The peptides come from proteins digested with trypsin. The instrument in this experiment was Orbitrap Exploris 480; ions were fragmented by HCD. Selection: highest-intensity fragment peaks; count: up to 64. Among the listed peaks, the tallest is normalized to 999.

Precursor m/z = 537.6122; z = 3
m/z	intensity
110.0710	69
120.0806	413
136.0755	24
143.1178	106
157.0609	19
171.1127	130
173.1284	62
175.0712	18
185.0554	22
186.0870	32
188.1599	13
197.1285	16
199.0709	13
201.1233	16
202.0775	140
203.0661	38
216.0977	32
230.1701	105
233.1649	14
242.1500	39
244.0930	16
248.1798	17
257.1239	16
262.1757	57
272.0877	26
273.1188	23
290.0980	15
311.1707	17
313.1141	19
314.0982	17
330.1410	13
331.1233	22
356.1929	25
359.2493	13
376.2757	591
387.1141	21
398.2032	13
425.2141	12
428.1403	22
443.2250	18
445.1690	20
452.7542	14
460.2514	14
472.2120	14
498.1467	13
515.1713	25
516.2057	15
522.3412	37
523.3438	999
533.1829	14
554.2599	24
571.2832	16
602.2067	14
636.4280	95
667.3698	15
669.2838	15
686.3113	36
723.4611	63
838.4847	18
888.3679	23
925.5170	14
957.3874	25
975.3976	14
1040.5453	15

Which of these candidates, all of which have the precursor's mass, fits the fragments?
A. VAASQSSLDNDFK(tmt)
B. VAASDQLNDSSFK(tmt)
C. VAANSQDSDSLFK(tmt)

Option C. Matched b and y fragment ions: 5 for A, 5 for B and 16 for C.

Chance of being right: 0.99
Explained peaks: 376.2757: y1 | 523.3438: y2 | 262.1757: y2 2+ | 636.4280: y3 | 723.4611: y4 | 838.4847: y5 | 925.5170: y6 | 1040.5453: y7 | 171.1127: b2 | 242.1500: b3 | 356.1929: b4 | 443.2250: b5 | 571.2832: b6 | 686.3113: b7 | 888.3679: b9 | 975.3976: b10 | 359.2493: y1-NH3 | 425.2141: b5-H2O | 554.2599: b6-NH3 | 669.2838: b7-NH3 | 957.3874: b10-H2O | 143.1178: a2 | 173.1284: int. SL-CO | 175.0712: int. DS-CO | 185.0554: int. DS-H2O | 186.0870: int. AN | 201.1233: int. SL | 203.0661: int. DS | 216.0977: int. SQ | 244.0930: int. QD | 257.1239: int. AAN | 272.0877: int. SDS-H2O | 273.1188: int. ANS | 290.0980: int. SDS | 313.1141: int. SQD-H2O | 330.1410: int. NSQ | 331.1233: int. SQD | 445.1690: int. NSQD | 120.0806: F immonium | 230.1701: cleaved tag